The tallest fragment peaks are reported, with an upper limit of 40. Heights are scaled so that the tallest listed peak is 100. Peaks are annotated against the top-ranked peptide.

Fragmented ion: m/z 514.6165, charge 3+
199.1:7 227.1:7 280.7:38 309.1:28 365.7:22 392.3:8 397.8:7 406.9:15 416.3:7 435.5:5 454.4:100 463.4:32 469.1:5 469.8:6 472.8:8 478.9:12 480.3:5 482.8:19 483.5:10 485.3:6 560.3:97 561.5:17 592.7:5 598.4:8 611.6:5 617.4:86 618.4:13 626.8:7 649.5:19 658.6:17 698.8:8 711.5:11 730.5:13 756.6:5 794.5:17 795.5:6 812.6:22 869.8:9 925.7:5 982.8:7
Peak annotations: {"280.7": "y(5)²⁺", "365.7": "y(7)²⁺", "392.3": "y(3)", "397.8": "b(8)-H2O²⁺", "406.9": "b(8)²⁺", "416.3": "y(8)²⁺", "454.4": "b(9)-H2O²⁺", "463.4": "y(4) or b(9)²⁺", "472.8": "y(9)²⁺", "482.8": "b(10)-H2O²⁺", "560.3": "y(5)", "561.5": "y(5) iso1", "598.4": "b(6)", "611.6": "b(13)²⁺", "617.4": "y(6)", "618.4": "y(6) iso1", "649.5": "y(13)-H2O²⁺", "658.6": "y(13)²⁺", "711.5": "b(7)", "730.5": "y(7)", "794.5": "b(8)-H2O", "812.6": "b(8)", "925.7": "b(9)", "982.8": "b(10)"}
Likeliest peptide: LINAADLTLGPAAC(+71.04)K (moderate)
Measured neutral mass: 1540.828 Da

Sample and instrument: Biological source: Gallus gallus. Recorded for this sample: strain: Lohmann Tradition laying hens; material: egg vitelline membrane; time: 28 days storage; treatment: storage at 4 °C. Digested with trypsin. The data come from LTQ Orbitrap Velos. Fragment masses are of low resolution, good to about 0.5 m/z.